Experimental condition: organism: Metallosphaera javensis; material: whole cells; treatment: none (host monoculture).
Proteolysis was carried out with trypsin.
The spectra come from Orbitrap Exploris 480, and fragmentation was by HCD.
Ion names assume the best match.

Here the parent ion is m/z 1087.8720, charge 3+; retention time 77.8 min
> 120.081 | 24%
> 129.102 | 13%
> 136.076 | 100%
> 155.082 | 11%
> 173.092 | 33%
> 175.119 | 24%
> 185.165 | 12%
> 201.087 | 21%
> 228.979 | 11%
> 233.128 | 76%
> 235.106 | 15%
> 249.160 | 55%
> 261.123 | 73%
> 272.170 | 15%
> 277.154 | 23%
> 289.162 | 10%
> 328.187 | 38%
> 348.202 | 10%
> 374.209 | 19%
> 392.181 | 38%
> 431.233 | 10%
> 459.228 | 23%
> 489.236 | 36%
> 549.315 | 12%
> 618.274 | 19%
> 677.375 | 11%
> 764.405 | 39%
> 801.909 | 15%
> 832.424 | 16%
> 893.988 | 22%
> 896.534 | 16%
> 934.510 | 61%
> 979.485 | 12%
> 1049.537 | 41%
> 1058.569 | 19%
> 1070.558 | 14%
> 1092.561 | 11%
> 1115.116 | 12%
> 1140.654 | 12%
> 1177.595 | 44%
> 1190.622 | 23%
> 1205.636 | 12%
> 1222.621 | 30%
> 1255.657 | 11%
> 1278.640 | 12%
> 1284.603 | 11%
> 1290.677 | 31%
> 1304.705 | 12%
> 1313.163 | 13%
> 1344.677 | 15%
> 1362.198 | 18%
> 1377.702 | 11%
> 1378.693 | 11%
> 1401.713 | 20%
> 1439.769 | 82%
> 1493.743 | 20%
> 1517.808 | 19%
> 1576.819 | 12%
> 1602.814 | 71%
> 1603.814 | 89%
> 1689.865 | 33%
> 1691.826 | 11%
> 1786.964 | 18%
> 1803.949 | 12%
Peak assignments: 120.081 -> immonium F; 136.076 -> immonium Y; 175.119 -> y1; 249.160 -> a2; 272.170 -> y2; 277.154 -> b2; 348.202 -> internal PLH; 392.181 -> b3; 893.988 -> y17++; 896.534 -> y9; 1058.569 -> y20++; 1115.116 -> y21++; 1140.654 -> y11; 1362.198 -> y25++; 1439.769 -> y14; 1576.819 -> y15; 1786.964 -> y17
Match: YLDFN[Deamidated]DTYLSLEPLHPSDMIGGLLAVNPR (0.85)
Mods: deamidation on N5
Monoisotopic mass: 3260.6064 Da
Backbone bonds with an ion: 12 of 28
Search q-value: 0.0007
Order not shown by the fragments: Y1-L2, N5-Y8, S10-E12, P13-L14, P16-D18, M19-I20, G21-N27